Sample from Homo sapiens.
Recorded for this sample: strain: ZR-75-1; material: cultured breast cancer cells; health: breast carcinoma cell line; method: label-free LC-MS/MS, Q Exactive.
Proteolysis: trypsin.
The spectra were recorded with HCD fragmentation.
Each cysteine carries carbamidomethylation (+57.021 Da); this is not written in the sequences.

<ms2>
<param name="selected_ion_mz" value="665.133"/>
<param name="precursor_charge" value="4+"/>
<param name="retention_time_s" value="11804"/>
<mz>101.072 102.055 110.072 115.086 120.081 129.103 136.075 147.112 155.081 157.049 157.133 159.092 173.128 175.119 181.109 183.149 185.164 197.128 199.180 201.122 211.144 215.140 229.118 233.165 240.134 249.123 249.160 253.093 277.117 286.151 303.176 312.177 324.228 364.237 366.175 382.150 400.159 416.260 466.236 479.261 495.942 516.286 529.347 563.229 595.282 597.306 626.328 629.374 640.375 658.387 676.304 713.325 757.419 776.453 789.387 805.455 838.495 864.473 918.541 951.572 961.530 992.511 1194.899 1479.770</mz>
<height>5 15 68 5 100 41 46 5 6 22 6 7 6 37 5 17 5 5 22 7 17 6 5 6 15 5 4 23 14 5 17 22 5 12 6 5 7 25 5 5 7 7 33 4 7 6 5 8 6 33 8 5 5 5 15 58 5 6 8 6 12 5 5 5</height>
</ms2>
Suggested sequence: ILHDFYIEKEKPLLIFEILQR
How sure: almost certain
Mods: none | Explained intensity: 69% | Cleavages seen: 11 of 20 | Organism: Homo sapiens | Neutral mass: 2656.503 Da
Assigned peaks:
101.072 → imm(Q)
102.055 → imm(E)
110.072 → imm(H)
120.081 → imm(F)
136.075 → imm(Y)
175.119 → y1
183.149 → int PL-CO
199.180 → a2
211.144 → int PL
240.134 → b4++
249.123 → int FE-CO
253.093 → int HD
277.117 → int FE
286.151 → y2-NH3
303.176 → y2
324.228 → int PLL
364.237 → b3
366.175 → int LHD
400.159 → int HDF
416.260 → y3
479.261 → b4
529.347 → y4
626.328 → b5
640.375 → y5-H2O
658.387 → y5
789.387 → b6
805.455 → y6
918.541 → y7